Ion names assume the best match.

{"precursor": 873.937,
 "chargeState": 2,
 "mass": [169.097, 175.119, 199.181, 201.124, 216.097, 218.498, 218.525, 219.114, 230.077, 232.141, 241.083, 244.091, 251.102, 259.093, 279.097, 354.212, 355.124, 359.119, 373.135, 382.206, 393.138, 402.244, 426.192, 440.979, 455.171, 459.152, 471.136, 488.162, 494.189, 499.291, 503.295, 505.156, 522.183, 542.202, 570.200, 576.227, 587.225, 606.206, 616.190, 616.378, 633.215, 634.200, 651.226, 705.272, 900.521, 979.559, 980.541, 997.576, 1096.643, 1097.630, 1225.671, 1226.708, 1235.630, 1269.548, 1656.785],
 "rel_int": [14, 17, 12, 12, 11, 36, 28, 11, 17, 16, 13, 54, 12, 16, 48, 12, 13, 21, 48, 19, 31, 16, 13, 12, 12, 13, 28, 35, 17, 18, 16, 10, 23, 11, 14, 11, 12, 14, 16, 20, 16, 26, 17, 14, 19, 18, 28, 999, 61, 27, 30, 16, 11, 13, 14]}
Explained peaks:
  175.12 y1
  232.14 y2
  402.24 y4
  503.30 y5
  616.38 y6
  900.52 y10
  997.58 y11
  499.29 y11^2
  1096.64 y12
  1225.67 y13
  279.10 b2
  393.14 b3
  522.18 b4
  651.23 b5
  979.56 y11-H2O
  980.54 y11-NH3
  505.16 b4-NH3
  633.22 b5-H2O
  634.20 b5-NH3
  251.10 a2
  494.19 a4
  216.10 internal-NE-CO
  230.08 internal-DN
  241.08 internal-EE-H2O
  244.09 internal-NE
  259.09 internal-EE
  355.12 internal-NEE-H2O
  359.12 internal-DNE
  373.14 internal-NEE
  382.21 internal-PGGGI
  488.16 internal-DNEE
Leading candidate: YDNEEVPGGGIITGIGR
Probability: 0.99
Could also be: none close
PTMs: none | Molecular formula: C75H119N21O27 | Explained intensity: 82% | Cleavages seen: 11 of 16 | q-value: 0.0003 | Source protein: Methylcrotonoyl-CoA carboxylase beta chain, mitochondrial (MCCC2, Q9HCC0) | Specificity: one end was not made by the enzyme

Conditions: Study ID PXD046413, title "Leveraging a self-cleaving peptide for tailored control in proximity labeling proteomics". The sample analysed here came from Homo sapiens. Recorded for this sample: material: cells; extract: streptavidin pull-down of biotinylated proteins. Protease used: trypsin. Mass spectrometer used: Q Exactive HF. The peak lists were processed by MaxQuant, which moves fragments of known charge to their 1+ m/z.